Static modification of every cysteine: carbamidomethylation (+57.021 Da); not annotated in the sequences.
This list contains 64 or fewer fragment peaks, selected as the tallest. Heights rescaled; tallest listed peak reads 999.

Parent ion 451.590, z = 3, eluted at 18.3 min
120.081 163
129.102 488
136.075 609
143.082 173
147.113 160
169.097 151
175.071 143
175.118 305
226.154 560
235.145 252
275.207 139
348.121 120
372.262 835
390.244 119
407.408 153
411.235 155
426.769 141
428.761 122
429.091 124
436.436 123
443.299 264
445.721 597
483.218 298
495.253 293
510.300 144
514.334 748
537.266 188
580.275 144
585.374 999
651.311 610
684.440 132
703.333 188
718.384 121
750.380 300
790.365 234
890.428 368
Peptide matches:
#1 EEK(+114.04)PAVAAAPKK (prob. 99%)
Chemical formula: C59H101N17O19; Calculated monoisotopic mass: 1351.7460 Da; Intensity explained: 60%; Protein match: Alpha-crystallin B chain (Cryab, P23927); Protein's organism: Mus musculus; Observed mass: 1351.748 Da
Assignments: y6 585.374; y3 372.262; y5 514.334; b5-H2O 651.311; PK internal 226.154; y1-H2O 129.102; b6-H2O 750.380; b3-H2O 483.218; y4 443.299; AA internal 143.082; y1 147.113; K(+114.04)PA internal 411.235; PA internal 169.097; b4-H2O 580.275; K(+114.04)PAV internal 510.300; y9++ 426.769; y2 275.207; y7 684.440

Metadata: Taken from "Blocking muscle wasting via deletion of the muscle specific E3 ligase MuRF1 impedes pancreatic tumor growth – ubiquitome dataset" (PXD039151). The sample was obtained from Mus musculus. Experimental condition: material: tibialis anterior muscle (pooled); extract: diGly (K-ε-GG) ubiquitin remnant peptide enrichment. Cleaved with trypsin. The mass spectrometer used was Orbitrap Fusion Lumos, with HCD as the fragmentation method.